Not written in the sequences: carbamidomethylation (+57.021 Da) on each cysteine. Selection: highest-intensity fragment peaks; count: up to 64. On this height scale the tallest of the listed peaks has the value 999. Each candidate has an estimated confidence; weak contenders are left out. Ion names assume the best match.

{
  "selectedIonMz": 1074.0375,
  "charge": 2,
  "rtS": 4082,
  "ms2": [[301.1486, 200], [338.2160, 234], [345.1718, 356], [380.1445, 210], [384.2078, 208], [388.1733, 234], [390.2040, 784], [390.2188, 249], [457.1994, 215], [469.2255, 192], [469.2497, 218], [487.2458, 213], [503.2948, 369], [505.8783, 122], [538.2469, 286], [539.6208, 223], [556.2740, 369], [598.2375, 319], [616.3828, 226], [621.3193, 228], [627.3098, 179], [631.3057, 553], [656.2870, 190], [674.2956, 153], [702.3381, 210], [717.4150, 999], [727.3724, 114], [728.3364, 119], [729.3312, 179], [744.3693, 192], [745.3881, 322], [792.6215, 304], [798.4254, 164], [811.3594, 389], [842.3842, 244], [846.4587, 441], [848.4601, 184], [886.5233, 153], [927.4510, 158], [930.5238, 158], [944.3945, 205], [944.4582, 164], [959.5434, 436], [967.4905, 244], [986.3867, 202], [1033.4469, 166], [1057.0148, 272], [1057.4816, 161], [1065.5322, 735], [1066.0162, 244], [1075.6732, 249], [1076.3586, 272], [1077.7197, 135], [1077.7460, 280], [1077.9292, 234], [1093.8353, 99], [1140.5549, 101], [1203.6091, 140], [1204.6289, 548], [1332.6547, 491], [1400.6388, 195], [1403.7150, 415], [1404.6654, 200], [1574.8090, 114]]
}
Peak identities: y6 717.4150; y3 390.2040; parent-NH3^2 1065.5322; b7 631.3057; y11 1332.6547; y7 846.4587; y8 959.5434; y12 1403.7150; y4 503.2948; b6-H2O 556.2740; int(SSGL) 345.1718; y18^2 967.4905; y5 616.3828; b5-H2O 469.2497; b5 487.2458; y12^2 702.3381; b3 301.1486; b8 744.3693; b10 944.4582; b10-NH3 927.4510; y10 1203.6091; b8-NH3 727.3724
Best hit: VNSVSSGLAEEDLETLLQSR
Confidence in the match: very high, 99%
Formula: C89H151N25O36
Theoretical neutral mass: 2146.0754 Da
Matched intensity: 47%
Cleavages seen: 13 of 19
Observed mass: 2146.060 Da

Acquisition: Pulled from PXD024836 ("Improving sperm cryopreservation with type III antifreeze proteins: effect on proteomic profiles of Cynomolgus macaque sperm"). Sample conditions: organism: Macaca fascicularis; material: sperm. Digest: trypsin. Data were collected on timsTOF Pro.